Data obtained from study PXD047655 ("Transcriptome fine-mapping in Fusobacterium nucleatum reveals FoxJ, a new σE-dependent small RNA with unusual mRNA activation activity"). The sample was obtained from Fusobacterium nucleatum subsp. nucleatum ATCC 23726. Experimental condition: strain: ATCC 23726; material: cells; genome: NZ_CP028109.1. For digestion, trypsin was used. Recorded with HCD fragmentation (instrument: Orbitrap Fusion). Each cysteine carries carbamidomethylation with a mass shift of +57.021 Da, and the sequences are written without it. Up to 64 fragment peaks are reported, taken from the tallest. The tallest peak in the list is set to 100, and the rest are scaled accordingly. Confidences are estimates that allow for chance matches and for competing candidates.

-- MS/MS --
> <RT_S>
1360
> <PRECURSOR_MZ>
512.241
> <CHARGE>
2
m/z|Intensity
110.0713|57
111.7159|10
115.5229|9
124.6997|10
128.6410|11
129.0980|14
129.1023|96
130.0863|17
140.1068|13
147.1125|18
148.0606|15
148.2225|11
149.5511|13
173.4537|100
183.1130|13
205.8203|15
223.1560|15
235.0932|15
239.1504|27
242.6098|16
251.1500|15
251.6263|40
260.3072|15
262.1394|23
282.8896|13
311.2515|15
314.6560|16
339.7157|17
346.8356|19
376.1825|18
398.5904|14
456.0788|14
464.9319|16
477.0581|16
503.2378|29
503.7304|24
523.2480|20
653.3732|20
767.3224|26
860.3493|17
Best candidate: QKEDFNDK - 0.99
Modified residues: none
Molecular formula: C43H66N12O17
Bond coverage: 5 of 7
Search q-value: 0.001
From protein: arginase (cad, D5RE99)
Position in protein: 544-551
Taxon: Fusobacterium nucleatum
Peak labels: y1-H2O 129.1023; p-H2O++ 503.2378; b2-H2O 239.1504; y6 767.3224; p-NH3++ 503.7304; y2 262.1394; y4 523.2480; y1 147.1125; y3 376.1825; y1-NH3 130.0863